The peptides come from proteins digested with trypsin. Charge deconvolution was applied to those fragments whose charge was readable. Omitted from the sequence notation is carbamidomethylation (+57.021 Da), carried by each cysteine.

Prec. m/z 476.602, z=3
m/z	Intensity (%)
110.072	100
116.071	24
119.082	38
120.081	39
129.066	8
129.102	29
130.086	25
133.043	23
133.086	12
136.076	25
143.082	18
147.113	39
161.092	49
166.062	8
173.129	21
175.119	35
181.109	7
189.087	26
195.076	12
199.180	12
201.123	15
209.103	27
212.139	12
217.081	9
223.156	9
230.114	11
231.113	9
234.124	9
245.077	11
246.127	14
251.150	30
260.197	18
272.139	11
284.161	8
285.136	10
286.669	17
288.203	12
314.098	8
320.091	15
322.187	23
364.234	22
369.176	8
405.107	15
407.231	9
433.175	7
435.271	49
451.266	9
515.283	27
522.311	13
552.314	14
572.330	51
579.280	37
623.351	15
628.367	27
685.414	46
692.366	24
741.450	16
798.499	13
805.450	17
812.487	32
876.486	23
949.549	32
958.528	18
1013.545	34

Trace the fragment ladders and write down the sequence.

The neutral mass is 1426.784 Da for the 3+ precursor at m/z 476.602.

Here is the y series, read from the C-terminus and starting from water plus a proton (19.018):
y1 147.113: +128.095 = K
y2 260.197: +113.084 = L/I
y3 407.231: +147.034 = M(+15.99)
y5 579.280: +172.049 = possibly D + G (order not shown)
y6 692.366: +113.086 = L/I
y7 805.450: +113.084 = L/I
y8 876.486: +71.036 = A
y9 1013.545: +137.059 = H
The last y ion falls 414.25 short of MH+, which corresponds to a gap (residues unknown)

In the b series, reading runs from the N-terminus and begins at a proton (1.007):
b2 189.087: +188.080 = possibly G + M, or S + T (order not shown)
b? 552.314: +363.227 = a gap (residues unknown)
b? 623.351: +71.037 = A

Across the two ladders, b 189.087 to the complement of y 1013.545: 226.17 = maybe L/I + L/I

Result: [188.080][226.17]HALL[172.049]M[Oxidation]LK, incomplete where a mass is shown. I and L are not distinguished.

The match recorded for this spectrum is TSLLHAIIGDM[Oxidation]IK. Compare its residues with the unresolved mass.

188.080: TS, 188.080 by calculation
226.17: LL, 226.168 by calculation
172.049: GD, 172.048 by calculation
Its calculated mass is 1426.785 Da, and the precursor gives 1426.784.

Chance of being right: 99%
Fragment annotation:
- 110.072: imm(H)
- 161.092: a2
- 435.271: LLHA internal
- 147.113: y1
- 579.280: y5
- 1013.545: y9
- 812.487: y8-CH4SO
- 949.549: y9-CH4SO
- 129.102: y1-H2O
- 628.367: y6-CH4SO
- 515.283: y5-CH4SO
- 189.087: b2
- 130.086: y1-NH3
- 692.366: y6
- 876.486: y8
- 322.187: LHA internal
- 364.234: LLH internal
- 260.197: y2
- 805.450: y7
- 741.450: y7-CH4SO
- 623.351: b6
- 320.091: GDM[Oxidation] internal
- 552.314: b5
- 451.266: SLLH internal
- 407.231: y3
- 284.161: b3-H2O
- 433.175: IGDM[Oxidation] internal